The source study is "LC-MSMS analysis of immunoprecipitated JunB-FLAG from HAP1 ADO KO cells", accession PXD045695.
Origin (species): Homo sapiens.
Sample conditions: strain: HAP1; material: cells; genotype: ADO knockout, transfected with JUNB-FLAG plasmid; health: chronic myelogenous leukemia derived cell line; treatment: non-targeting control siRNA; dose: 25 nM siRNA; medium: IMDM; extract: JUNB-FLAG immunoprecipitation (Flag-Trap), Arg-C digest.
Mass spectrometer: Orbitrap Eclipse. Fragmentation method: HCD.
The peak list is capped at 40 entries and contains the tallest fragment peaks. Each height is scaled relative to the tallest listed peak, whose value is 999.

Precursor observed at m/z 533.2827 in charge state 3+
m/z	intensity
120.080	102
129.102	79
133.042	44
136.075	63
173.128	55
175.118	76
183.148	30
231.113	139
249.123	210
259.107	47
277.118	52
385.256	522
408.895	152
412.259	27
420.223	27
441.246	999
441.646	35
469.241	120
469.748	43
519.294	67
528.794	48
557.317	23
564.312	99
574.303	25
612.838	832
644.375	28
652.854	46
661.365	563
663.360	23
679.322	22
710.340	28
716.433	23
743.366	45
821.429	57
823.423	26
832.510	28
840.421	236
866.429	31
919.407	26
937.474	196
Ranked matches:
  EFPPATAREVDPLR [0.90]
PTMs: none | Calculated mass: 1596.8260 Da | Mass error: +0.2 ppm | Matched intensity: 71% | Bonds covered: 6 of 13 | Protein match: Proteasome inhibitor PI31 subunit (PSMF1, Q92530) | Protein positions: 157-170
Labelled peaks:
120.080	102	F immonium
129.102	79	unknown
133.042	44	unknown
136.075	63	unknown
173.128	55	unknown
175.118	76	y1
183.148	30	unknown
231.113	139	unknown
249.123	210	a2
259.107	47	b2-H2O
277.118	52	b2
385.256	522	y3
408.895	152	y11³⁺
412.259	27	unknown
420.223	27	unknown
441.246	999	y12³⁺
441.646	35	unknown
469.241	120	unknown
469.748	43	unknown
519.294	67	unknown
528.794	48	y9²⁺
557.317	23	unknown
564.312	99	y10²⁺
574.303	25	unknown
612.838	832	y11²⁺
644.375	28	unknown
652.854	46	y12-NH3²⁺
661.365	563	y12²⁺
663.360	23	unknown
679.322	22	unknown
710.340	28	unknown
716.433	23	unknown
743.366	45	unknown
821.429	57	unknown
823.423	26	unknown
832.510	28	unknown
840.421	236	unknown
866.429	31	unknown
919.407	26	unknown
937.474	196	unknown